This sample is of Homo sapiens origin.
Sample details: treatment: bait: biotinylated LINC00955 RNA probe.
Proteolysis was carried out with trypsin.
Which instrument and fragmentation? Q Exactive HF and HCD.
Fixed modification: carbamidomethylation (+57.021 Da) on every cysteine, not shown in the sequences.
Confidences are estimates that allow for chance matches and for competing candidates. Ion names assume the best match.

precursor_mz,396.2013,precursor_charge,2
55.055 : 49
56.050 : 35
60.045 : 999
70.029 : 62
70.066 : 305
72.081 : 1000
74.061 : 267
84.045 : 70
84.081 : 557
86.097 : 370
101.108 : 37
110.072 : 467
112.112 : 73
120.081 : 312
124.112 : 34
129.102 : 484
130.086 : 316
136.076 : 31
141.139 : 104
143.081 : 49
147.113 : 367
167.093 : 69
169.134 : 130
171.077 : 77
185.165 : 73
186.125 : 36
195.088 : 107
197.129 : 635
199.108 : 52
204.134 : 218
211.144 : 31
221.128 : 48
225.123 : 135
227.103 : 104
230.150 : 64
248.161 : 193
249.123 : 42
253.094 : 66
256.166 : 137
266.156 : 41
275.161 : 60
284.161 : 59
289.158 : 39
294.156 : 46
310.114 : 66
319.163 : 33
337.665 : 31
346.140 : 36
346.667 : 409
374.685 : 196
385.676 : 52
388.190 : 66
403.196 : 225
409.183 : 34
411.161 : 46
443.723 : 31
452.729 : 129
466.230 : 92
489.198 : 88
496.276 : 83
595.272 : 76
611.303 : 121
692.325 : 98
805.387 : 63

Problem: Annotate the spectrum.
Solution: P immonium 70.066; V immonium 72.081; E-18 immonium 84.045; K-17 immonium 84.081; K immonium 101.108; F immonium 120.081; y1-18 129.102; y1-17 130.086; y1 147.113; a2 169.134; y2-18 186.125; b2 197.129; y2 204.134; y3 319.163; y6-18(2+) 337.665; y6(2+) 346.667; y4 466.230; internal PEFD 489.198; y5 595.272; y6 692.325

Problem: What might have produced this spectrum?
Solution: VPEFDGK (0.99)

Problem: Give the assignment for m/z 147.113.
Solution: m/z 147.113 corresponds to y1, i.e. the last residue (K), charge 1+.

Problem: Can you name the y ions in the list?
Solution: y1, y2, y3, y4, y5 and y6.